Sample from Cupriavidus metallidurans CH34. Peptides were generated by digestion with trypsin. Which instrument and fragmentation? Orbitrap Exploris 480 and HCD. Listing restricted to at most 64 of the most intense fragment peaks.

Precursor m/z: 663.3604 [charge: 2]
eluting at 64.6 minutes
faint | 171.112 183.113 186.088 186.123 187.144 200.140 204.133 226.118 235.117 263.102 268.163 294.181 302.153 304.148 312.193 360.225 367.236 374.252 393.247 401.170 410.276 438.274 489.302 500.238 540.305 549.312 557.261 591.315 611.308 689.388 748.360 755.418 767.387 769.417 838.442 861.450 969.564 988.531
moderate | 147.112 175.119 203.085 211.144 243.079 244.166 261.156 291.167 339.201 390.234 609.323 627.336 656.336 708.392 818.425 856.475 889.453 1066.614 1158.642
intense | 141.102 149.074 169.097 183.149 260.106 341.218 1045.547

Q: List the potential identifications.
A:
#1 MQPLTVESVPPK (secure)

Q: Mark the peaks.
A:
- 147.112: y1
- 244.166: y2
- 341.218: y3
- 856.475: y8
- 969.564: y9
- 1066.614: y10
- 260.106: b2
- 243.079: b2-NH3
- 294.181: int(VPP)
- 312.193: int(PLT)
- 339.201: int(QPL)
- 540.305: int(PLTVE)
- 627.336: int(PLTVES)

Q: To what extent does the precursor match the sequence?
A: The mass error is +0.1 ppm, as the calculated m/z is 663.3603.